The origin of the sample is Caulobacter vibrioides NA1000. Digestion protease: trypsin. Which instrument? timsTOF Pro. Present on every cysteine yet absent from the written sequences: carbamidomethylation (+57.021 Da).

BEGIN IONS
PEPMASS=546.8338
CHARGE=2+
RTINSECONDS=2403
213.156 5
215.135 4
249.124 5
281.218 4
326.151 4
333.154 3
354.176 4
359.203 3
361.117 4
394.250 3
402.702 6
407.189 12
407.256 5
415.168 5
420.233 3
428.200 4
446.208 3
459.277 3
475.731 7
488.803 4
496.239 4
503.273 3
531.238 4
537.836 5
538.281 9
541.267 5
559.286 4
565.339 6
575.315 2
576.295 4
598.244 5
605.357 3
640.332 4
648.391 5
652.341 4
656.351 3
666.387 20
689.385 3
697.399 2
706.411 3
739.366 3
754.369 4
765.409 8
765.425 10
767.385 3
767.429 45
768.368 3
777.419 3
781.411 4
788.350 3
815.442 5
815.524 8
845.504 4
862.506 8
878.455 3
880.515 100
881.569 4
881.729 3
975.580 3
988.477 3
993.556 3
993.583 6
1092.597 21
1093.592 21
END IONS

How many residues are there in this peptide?
10 residues in total.

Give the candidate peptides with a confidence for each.
1) VILTTGTFLK [0.99]

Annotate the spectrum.
565.339: y5; 666.387: y6; 767.429: y7; 880.515: y8; 993.583: y9; 213.156: b2; 862.506: y8-H2O; 975.580: y9-H2O; 537.836: p-H2O^2; 249.124: int(TF)